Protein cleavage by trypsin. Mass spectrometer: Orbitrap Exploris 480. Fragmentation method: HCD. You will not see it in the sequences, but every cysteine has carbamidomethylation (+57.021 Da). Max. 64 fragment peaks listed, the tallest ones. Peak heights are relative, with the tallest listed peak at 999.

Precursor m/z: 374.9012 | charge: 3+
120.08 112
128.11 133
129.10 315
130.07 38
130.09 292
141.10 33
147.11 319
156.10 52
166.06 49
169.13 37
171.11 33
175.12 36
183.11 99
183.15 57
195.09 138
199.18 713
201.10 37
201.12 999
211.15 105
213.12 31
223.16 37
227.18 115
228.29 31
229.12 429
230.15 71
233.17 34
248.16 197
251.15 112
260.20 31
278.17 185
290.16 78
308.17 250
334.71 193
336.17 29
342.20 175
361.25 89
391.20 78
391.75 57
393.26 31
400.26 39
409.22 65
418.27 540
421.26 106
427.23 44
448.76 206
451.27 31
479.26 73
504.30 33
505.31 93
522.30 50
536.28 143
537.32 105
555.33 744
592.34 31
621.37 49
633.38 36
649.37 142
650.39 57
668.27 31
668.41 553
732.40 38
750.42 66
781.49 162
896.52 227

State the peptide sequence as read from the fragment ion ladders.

Precursor at m/z 374.9012 and 3+, hence neutral mass 1121.682 Da.

y series, read from the C-terminus, beginning at water plus a proton (19.018):
y1 147.11: +128.09 = K
y2 248.16: +101.05 = T
y3 361.25: +113.09 = L/I
y4 418.27: +57.02 = G
y5 555.33: +137.06 = H
y6 668.41: +113.08 = L/I
y7 781.49: +113.08 = L/I
y8 896.52: +115.03 = D
What remains between the final y ion and the whole peptide (MH+)? 226.17 = maybe L/I + L/I

b ladder, read from the N-terminal end, beginning with a proton (1.007):
b2 227.18: +226.17 = maybe L/I + L/I
b3 342.20: +115.02 = D

Together the steps give <226.17>DLLHGLTK, with each open stretch written as its mass. Leu and Ile weigh the same, so both are written L.

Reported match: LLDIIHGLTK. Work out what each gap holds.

226.17 Da is LL, whose residues add up to 226.168.
Whole peptide: calculated 1121.681 Da, measured 1121.682.

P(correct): 0.99
Fragment assignments: y1-H2O+ at 129.10, y1-NH3+ at 130.09, y1+ at 147.11, int. GL at 171.11, int. HG at 195.09, a2+ at 199.18, y4-NH3++ at 201.12, int. IH-CO at 223.16, b2+ at 227.18, int. LD at 229.12, y2-H2O+ at 230.15, y2+ at 248.16, int. IH at 251.15, y5++ at 278.17, int. IHG at 308.17, y6++ at 334.71, b3+ at 342.20, y3+ at 361.25, y4-H2O+ at 400.26, int. HGLT at 409.22, y4+ at 418.27, int. IIHG at 421.26, y8++ at 448.76, int. DIIH at 479.26, y9++ at 505.31, y5-H2O+ at 537.32, y5+ at 555.33, y6+ at 668.41, y7+ at 781.49, y8+ at 896.52